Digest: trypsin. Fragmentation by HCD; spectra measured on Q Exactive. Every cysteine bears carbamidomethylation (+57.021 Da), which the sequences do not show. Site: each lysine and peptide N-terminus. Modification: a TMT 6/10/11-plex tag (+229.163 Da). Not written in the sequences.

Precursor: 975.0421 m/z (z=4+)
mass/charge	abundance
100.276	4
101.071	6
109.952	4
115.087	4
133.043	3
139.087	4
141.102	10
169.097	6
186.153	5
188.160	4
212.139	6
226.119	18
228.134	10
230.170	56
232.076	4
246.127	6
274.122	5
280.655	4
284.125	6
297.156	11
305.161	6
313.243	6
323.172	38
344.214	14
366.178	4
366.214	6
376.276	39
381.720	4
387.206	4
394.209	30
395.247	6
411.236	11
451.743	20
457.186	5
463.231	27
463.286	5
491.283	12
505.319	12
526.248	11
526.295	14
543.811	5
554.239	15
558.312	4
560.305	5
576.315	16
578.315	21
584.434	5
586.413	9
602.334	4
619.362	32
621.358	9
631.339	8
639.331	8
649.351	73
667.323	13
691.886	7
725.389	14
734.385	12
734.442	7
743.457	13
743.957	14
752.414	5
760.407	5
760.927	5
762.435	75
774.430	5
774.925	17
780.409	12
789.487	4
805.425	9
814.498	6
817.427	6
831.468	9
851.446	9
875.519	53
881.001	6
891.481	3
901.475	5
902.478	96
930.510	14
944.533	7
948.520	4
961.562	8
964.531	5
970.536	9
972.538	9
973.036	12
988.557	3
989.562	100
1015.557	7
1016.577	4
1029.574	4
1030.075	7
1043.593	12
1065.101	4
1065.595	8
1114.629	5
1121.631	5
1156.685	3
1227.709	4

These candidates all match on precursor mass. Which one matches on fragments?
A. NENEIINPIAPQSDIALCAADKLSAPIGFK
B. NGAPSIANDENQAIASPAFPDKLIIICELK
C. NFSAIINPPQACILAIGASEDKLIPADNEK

C, that is, NFSAIINPPQACILAIGASEDKLIPADNEK. Matched b and y fragment ions: 2 for A, 3 for B and 21 for C.

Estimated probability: 0.99
Ion assignments: imm. Q at 101.071; imm. C(cam) at 133.043; internal-PA-CO at 141.102; internal-PA at 169.097; internal-PQ at 226.119; internal-IN at 228.134; intact tag at 230.170; internal-AC at 232.076; internal-CI-CO at 246.127; internal-CI at 274.122; internal-PAD at 284.125; internal-PQA at 297.156; internal-PPQ at 323.172; b1+ at 344.214; y1+ at 376.276; internal-CIL at 387.206; y5-H2O++ at 394.209; y6++ at 451.743; internal-PQAC at 457.186; a2+ at 463.286; b2+ at 491.283; y2+ at 505.319; internal-PPQAC at 554.239; b3-H2O+ at 560.305; b3+ at 578.315; internal-KLI at 584.434; y3-NH3+ at 602.334; y3+ at 619.362; a4+ at 621.358; b4-H2O+ at 631.339; b4+ at 649.351; internal-PPQACI at 667.323; y4+ at 734.385; a5+ at 734.442; y9++ at 743.457; y9++ isotope at 743.957; b5+ at 762.435; y5+ at 805.425; b6+ at 875.519; y6+ at 902.478; y13++ at 944.533; a7+ at 961.562; y14-NH3++ at 964.531; precursor-H2O++++ at 970.536; b7-NH3+ at 972.538; y14++ at 973.036; b7+ at 989.562; y7+ at 1015.557; y15++ at 1029.574; y15++ isotope at 1030.075; y16++ at 1065.101; y16++ isotope at 1065.595; y17++ at 1121.631